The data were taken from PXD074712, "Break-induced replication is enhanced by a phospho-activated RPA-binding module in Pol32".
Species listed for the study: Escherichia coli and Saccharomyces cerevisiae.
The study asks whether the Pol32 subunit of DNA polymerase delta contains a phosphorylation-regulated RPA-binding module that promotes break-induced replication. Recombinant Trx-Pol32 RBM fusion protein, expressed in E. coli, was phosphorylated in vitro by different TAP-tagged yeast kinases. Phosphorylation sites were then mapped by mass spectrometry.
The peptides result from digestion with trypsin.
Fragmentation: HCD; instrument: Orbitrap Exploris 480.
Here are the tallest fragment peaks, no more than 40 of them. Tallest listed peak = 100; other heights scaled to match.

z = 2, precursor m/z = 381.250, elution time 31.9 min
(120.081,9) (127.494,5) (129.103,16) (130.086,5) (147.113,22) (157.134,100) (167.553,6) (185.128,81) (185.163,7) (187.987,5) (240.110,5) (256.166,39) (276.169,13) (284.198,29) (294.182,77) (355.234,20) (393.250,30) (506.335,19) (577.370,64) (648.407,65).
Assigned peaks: 147.113 [y_1 +K], 294.182 [y_2 +F], 393.250 [y_3 +V], 506.335 [y_4 +I], 577.370 [y_5 +A], 648.407 [y_6 +A], 185.128 [b_2 +LA], 256.166 [b_3 +A], 129.103 [y_1-H2O], 130.086 [y_1-NH3], 276.169 [y_2-H2O], 157.134 [a_2], 284.198 [internal AIV], 355.234 [internal AAIV], 120.081 [imm F]
First choice: LAAIVFK - 0.99
Modifications: none
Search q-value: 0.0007
Observed mass: 760.485 Da
Cleavage: one end was not made by the enzyme